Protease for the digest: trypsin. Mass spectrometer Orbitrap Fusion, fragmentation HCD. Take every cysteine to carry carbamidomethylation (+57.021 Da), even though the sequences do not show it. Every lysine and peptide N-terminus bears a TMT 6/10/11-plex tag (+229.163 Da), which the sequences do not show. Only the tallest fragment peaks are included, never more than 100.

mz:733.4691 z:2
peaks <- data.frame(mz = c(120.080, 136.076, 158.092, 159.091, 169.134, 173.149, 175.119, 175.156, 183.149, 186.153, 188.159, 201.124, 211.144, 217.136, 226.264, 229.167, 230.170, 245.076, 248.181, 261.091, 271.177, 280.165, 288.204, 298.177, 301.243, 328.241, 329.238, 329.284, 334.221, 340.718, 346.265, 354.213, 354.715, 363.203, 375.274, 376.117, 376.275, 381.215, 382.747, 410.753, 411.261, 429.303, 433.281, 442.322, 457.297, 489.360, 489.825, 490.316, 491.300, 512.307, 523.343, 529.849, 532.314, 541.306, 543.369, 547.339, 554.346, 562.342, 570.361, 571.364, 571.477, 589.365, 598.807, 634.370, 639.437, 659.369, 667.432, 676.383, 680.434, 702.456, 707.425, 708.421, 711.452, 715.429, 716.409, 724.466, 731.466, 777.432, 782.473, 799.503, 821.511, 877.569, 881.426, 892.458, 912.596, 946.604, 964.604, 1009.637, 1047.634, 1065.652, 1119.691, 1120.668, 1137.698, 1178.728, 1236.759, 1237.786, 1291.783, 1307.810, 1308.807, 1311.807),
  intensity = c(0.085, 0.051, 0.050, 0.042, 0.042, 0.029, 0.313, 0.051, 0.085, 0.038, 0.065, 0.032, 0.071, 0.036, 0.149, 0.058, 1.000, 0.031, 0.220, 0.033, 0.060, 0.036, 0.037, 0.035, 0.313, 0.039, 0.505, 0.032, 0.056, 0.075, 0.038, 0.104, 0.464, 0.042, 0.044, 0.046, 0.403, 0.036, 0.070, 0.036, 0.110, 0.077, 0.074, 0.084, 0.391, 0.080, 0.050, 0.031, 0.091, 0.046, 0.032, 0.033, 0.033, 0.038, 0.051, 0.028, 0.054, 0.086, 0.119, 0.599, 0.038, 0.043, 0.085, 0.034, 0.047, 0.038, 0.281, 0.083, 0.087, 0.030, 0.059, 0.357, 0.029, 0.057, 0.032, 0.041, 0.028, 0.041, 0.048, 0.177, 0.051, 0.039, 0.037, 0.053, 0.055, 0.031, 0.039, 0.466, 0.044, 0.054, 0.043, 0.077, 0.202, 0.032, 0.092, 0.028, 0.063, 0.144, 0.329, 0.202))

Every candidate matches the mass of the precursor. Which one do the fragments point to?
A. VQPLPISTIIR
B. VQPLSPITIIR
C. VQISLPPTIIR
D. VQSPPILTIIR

A, that is, VQPLPISTIIR. For the b and y ions, the match counts are 16 for A, 13 for B, 9 for C and 9 for D.

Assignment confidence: 99%
Annotated peaks: {"y1": 175.119, "y2": 288.204, "y5": 589.365, "y6": 702.456, "y7": 799.503, "y8": 912.596, "y9": 1009.637, "y10": 1137.698, "b1": 329.238, "b2": 457.297, "b3": 554.346, "b4": 667.432, "b6": 877.569, "b7": 964.604, "b8": 1065.652, "b9": 1178.728, "y1-NH3": 158.092, "y2-NH3": 271.177, "y7-NH3": 782.473, "y10-H2O": 1119.691, "y10-NH3": 1120.668, "b7-H2O": 946.604, "b8-H2O": 1047.634, "a1": 301.243, "a2": 429.303, "a4": 639.437, "parent-H2O^2": 724.466, "internal-PIS-H2O": 280.165, "internal-PIS": 298.177, "internal-LPIS": 411.261, "internal-PISTI": 512.307, "cleaved tag": 230.170}